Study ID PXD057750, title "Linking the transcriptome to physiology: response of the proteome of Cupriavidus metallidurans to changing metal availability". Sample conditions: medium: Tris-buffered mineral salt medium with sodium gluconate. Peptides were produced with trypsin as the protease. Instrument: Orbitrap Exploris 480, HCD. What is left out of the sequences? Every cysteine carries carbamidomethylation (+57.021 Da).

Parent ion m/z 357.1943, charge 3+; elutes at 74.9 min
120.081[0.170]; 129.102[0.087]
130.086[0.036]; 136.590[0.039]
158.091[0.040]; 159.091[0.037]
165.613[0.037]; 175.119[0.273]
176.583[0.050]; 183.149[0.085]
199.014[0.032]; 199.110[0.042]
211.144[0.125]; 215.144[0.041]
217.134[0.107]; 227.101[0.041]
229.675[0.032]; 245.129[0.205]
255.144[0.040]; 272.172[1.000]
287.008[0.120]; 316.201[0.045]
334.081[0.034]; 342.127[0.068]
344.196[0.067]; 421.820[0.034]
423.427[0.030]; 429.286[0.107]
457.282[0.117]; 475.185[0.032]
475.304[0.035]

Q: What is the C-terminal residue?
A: R (arginine).

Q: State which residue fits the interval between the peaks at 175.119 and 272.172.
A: The spacing comes out at 97.053. That corresponds to proline (P), residue mass 97.053.

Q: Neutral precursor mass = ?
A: From (m/z − 1.00728) × 3 we get 1068.561 Da.

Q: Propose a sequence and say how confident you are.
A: LPFVPEDPR (prob. 0.90)

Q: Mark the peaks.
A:
120.08 immonium F
136.59 y2 2+
158.09 y1-NH3
175.12 y1
183.15 a2
211.14 b2
217.13 PF-CO internal
227.10 PE internal
245.13 PF internal
255.14 y2-NH3
272.17 y2
342.13 PED internal
344.20 PFV internal
429.29 a4
457.28 b4

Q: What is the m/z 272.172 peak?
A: The signal at m/z 272.172 is annotated y2: the last 2 residues (PR), charge 1+.

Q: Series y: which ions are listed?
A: y1 and y2.

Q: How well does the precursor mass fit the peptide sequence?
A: Using the theoretical m/z of 357.1941, one obtains an error of +0.6 ppm.